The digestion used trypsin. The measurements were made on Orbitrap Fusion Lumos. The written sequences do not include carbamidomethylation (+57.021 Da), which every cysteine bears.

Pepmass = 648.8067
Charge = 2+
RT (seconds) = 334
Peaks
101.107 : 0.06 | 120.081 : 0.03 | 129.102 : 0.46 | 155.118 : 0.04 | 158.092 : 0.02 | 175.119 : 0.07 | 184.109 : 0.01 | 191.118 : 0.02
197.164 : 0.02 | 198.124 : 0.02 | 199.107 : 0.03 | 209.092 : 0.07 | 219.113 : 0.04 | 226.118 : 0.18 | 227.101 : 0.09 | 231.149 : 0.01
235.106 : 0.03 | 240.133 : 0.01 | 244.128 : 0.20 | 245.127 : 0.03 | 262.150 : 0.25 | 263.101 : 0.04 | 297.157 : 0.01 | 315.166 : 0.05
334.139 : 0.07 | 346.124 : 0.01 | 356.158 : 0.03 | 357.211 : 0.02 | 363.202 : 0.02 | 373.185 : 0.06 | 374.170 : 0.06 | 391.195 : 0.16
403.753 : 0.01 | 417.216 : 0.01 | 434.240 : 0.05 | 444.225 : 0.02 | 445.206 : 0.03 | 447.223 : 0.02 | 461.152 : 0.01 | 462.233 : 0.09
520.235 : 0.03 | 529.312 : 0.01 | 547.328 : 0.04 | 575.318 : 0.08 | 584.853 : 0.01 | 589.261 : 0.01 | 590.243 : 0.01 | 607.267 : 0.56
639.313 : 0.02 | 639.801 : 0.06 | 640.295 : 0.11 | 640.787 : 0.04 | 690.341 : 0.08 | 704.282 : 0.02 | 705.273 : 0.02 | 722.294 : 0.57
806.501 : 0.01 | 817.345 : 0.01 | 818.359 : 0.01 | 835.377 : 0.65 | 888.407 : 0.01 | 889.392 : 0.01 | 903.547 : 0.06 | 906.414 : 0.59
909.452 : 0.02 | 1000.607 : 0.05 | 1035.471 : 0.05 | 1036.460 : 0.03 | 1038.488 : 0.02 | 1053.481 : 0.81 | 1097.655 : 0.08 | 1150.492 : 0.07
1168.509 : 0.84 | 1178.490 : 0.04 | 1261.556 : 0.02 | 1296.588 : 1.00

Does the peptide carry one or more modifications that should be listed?
No modification to report.

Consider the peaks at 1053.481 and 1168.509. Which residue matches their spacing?
A gap of 115.028 fits aspartate (D), residue mass 115.027.

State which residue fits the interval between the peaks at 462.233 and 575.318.
The peaks are 113.085 apart, matching leucine or isoleucine (L/I) with residue mass 113.084.

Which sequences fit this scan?
KDFALDSEESR [confident]

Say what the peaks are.
101.11: a1
120.08: imm(F)
158.09: y1-NH3
175.12: y1
191.12: internal FA-CO
219.11: internal FA
226.12: b2-H2O
227.10: b2-NH3
235.11: internal DF-CO
244.13: b2
262.15: y2
263.10: internal DF
334.14: internal DFA
346.12: internal SEE
363.20: a3
373.19: b3-H2O
374.17: b3-NH3
391.20: b3
434.24: a4
444.23: b4-H2O
445.21: b4-NH3
447.22: internal DFAL
461.15: internal DSEE
462.23: b4
520.24: y4
575.32: b5
589.26: y5-H2O
590.24: y5-NH3
607.27: y5
639.80: precursor-H2O 2+
640.30: precursor-NH3 2+
690.34: b6
704.28: y6-H2O
705.27: y6-NH3
722.29: y6
835.38: y7
888.41: b8-H2O
889.39: b8-NH3
906.41: b8
1036.46: y9-NH3
1053.48: y9
1150.49: y10-H2O
1168.51: y10

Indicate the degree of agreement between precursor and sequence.
The calculated value is m/z 648.8070, and the resulting error is -0.4 ppm.

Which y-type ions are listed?
y1, y2, y4, y5, y6, y7, y9 and y10.